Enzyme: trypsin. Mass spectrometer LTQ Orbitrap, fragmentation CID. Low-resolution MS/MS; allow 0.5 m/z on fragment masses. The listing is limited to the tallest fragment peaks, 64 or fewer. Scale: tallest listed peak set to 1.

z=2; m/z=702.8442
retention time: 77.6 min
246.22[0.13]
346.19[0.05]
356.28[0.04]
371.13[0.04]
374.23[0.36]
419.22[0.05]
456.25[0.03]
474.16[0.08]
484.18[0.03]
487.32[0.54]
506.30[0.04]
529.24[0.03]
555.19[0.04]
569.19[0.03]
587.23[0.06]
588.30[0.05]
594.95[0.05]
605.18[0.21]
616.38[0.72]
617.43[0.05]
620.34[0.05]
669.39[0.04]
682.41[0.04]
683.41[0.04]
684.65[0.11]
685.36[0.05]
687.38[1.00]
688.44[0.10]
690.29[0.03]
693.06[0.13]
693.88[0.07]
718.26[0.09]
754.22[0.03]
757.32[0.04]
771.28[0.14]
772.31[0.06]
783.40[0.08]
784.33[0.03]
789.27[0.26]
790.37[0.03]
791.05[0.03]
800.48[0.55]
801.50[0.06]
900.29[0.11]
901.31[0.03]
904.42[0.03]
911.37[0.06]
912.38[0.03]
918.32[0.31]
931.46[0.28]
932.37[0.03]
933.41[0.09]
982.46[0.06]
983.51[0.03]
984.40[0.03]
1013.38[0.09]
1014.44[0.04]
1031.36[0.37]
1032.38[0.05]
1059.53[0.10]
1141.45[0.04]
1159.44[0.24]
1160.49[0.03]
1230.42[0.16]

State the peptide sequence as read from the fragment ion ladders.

Precursor (2+) at m/z 702.8442: neutral mass 1403.674 Da.

Here is the y series, read from the C-terminus and starting from water plus a proton (19.018):
y2 246.22: +227.20 = perhaps A + R, or K/Q + V, or L/I + N (order unknown)
y3 374.23: +128.01 = K/Q
y4 487.32: +113.09 = L/I
y5 616.38: +129.06 = E
y6 687.38: +71.00 = A
y7 800.48: +113.10 = L/I
y8 931.46: +130.98 = M
y9 1059.53: +128.07 = K/Q
The last y ion falls 345.15 short of MH+, which corresponds to residues left unassigned

b series, read from the N-terminus, beginning at a proton (1.007):
b ion 346.19: +345.18 = residues left unassigned
b ion 474.16: +127.97 = K/Q
b ion 605.18: +131.02 = M
b ion 718.26: +113.08 = L/I
b ion 789.27: +71.01 = A
b ion 918.32: +129.05 = E
b ion 1031.36: +113.04 = L/I
b ion 1159.44: +128.08 = K/Q
b ion 1230.42: +70.98 = A
End of the b ladder to MH+ - H2O: 156.25 = R

Partial sequence: <345.18>(K/Q)MLAEL(K/Q)AR. L stands for leucine or isoleucine, which have the same mass.

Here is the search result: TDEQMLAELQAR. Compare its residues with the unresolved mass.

The gap of 345.18 is TDE, calculated 345.117.
Its calculated mass is 1403.671 Da, and the precursor gives 1403.674.

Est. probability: 99%
Annotated peaks:
y6	687.38
y5	616.38
y7	800.48
y4	487.32
b9	1031.36
y3	374.23
b8	918.32
y8	931.46
b7	789.27
b10	1159.44
b5	605.18
b11	1230.42
b7-18	771.28
y2	246.22
b8-18	900.29
y9	1059.53
y6+i	688.44
b9-18	1013.38
b6	718.26
b4	474.16
y7-17	783.40
y7+i	801.50
b5-18	587.23
y10^2	594.95
y5+i	617.43
b9+i	1032.38
b3	346.19
y6-18	669.39
b10-18	1141.45
b4-18	456.25
b7+i	790.37
a6	690.29
y7-17+i	784.33
y8+i	932.37
b10+i	1160.49